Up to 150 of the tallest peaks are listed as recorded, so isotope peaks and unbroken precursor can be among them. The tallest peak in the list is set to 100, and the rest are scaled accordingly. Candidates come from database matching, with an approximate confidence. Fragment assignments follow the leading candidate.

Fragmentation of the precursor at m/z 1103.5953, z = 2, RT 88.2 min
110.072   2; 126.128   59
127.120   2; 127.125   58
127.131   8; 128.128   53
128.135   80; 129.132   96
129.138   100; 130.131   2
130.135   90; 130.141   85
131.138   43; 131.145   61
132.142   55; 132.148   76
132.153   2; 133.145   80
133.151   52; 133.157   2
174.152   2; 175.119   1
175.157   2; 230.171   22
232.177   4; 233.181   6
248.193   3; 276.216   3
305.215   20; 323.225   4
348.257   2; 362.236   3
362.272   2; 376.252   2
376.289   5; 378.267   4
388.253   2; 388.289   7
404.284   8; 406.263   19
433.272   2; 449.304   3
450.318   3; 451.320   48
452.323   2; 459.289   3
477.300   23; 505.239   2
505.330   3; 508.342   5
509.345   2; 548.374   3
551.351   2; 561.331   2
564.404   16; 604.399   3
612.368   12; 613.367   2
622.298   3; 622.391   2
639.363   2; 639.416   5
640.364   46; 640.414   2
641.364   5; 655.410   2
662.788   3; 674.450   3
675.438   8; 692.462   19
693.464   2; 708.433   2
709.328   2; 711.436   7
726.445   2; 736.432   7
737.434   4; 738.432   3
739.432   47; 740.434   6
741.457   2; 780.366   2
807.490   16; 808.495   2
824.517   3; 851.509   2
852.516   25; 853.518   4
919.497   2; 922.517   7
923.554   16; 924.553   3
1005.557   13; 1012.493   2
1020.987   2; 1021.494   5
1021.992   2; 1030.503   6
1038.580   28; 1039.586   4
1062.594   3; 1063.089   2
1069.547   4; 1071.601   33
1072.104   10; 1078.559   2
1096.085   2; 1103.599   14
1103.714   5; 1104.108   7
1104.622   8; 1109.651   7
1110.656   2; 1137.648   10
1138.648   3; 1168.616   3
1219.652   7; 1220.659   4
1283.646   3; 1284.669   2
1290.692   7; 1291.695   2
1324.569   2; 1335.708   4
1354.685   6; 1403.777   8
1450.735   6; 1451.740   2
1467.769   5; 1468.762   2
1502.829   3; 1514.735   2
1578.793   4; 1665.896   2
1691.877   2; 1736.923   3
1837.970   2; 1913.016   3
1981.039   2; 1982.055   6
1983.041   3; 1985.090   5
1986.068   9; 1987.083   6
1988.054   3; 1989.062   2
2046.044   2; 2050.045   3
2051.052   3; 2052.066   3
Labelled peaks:
| m/z | ion |
|---|---|
| 451.320 | y1 |
| 564.404 | y2 |
| 692.462 | y3 |
| 807.490 | y4 |
| 922.517 | y5 |
| 1069.547 | y6 |
| 1168.616 | y7 |
| 1283.646 | y8 |
| 1354.685 | y9 |
| 1467.769 | y10 |
| 406.263 | b1 |
| 477.300 | b2 |
| 640.364 | b3 |
| 739.432 | b4 |
| 852.516 | b5 |
| 923.554 | b6 |
| 1038.580 | b7 |
| 1137.648 | b8 |
| 1514.735 | b11 |
| 674.450 | y3-H2O |
| 675.438 | y3-NH3 |
| 1005.557 | y6-CH4SO |
| 1104.622 | y7-CH4SO |
| 1219.652 | y8-CH4SO |
| 1290.692 | y9-CH4SO |
| 1403.777 | y10-CH4SO |
| 1450.735 | y10-NH3 |
| 1665.896 | y12-CH4SO |
| 459.289 | b2-H2O |
| 1335.708 | b10-CH4SO |
| 1578.793 | b12-CH4SO |
| 1691.877 | b13-CH4SO |
| 378.267 | a1 |
| 449.304 | a2 |
| 612.368 | a3 |
| 711.436 | a4 |
| 824.517 | a5 |
| 1109.651 | a8 |
| 1071.601 | precursor-CH4SO^2 |
| 1103.599 | precursor^2 |
| 305.215 | whole tag |
| 126.128 | tag reporter |
| 127.120 | tag reporter |
| 127.125 | tag reporter |
| 127.131 | tag reporter |
| 128.128 | tag reporter |
| 128.135 | tag reporter |
| 129.132 | tag reporter |
| 129.138 | tag reporter |
| 130.131 | tag reporter |
| 130.135 | tag reporter |
| 130.141 | tag reporter |
| 131.138 | tag reporter |
| 131.145 | tag reporter |
| 132.142 | tag reporter |
| 132.148 | tag reporter |
| 132.153 | tag reporter |
| 133.145 | tag reporter |
| 133.151 | tag reporter |
| 133.157 | tag reporter |
| 452.323 | y1 isotope |
| 613.367 | a3 isotope |
| 641.364 | b3 isotope |
| 693.464 | y3 isotope |
| 740.434 | b4 isotope |
| 808.495 | y4 isotope |
| 853.518 | b5 isotope |
| 924.553 | b6 isotope |
| 1039.586 | b7 isotope |
| 1072.104 | precursor-CH4SO^2 isotope |
| 1104.108 | precursor^2 isotope |
| 1110.656 | a8 isotope |
| 1138.648 | b8 isotope |
| 1220.659 | y8-CH4SO isotope |
| 1291.695 | y9-CH4SO isotope |
| 1451.740 | y10-NH3 isotope |
| 1468.762 | y10 isotope |
Top hit: [+304.2071]-TAYVLADVM[+15.9949]DDQLK[+304.2071]
Reliability: fairly confident, 90%
Could also be: none in contention
Elemental formula: C85[13C]14H162N18[15N]4O31S | Monoisotopic mass: 2205.1848 Da | Error: -4.0 ppm | Explained intensity: 87% | Cleavages seen: 13 of 13 | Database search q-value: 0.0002 | Protein's organism: Homo sapiens | Stretches of unproven order: none

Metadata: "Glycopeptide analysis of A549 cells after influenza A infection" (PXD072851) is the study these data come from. The protease here was trypsin. For these spectra the fragmentation method was HCD.